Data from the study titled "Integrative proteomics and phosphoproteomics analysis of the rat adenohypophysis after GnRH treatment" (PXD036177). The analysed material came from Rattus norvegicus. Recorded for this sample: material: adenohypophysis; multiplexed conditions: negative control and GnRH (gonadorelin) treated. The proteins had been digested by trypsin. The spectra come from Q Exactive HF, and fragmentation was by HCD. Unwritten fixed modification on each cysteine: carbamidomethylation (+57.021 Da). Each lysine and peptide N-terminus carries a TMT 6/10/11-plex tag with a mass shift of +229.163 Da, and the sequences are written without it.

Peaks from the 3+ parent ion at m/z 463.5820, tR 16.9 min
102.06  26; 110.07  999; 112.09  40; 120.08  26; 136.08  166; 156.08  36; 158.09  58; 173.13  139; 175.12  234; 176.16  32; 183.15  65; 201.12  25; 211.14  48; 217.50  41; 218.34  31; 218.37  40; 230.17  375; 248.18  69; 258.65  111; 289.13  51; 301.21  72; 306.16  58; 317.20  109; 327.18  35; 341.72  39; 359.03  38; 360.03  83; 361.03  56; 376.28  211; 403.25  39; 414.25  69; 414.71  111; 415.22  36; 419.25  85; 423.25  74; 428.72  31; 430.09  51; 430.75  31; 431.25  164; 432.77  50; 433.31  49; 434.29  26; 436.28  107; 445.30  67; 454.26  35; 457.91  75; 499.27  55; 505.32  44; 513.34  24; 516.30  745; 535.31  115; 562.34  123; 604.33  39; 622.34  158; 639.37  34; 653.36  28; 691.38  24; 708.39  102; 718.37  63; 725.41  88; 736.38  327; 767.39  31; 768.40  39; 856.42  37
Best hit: AYASNHPIMR (prob. 99%)
Modified residues: only the fixed ones | Calculated mass: 1387.7233 Da | Bonds covered: 8 of 9 | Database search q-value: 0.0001 | Protein: Carboxypeptidase D (Cpd, Q9JHW1) | Location: 294-303 | Organism: Rattus norvegicus
Labelled peaks:
110.07 → immonium H
516.30 → y4
230.17 → cleaved tag
736.38 → b5
175.12 → y1
136.08 → immonium Y
622.34 → b4
535.31 → b3
258.65 → y4++
436.28 → a2
708.39 → a5
419.25 → y3
457.91 → parent-NH3+++
301.21 → b1
183.15 → internal PI-CO
718.37 → b5-H2O
306.16 → y2
158.09 → y1-NH3
499.27 → y4-NH3
289.13 → y2-NH3
211.14 → internal PI
112.09 → immonium R-NH3
604.33 → b4-H2O
856.42 → b6-NH3
327.18 → y5++
767.39 → y6
428.72 → b6-NH3++
653.36 → y5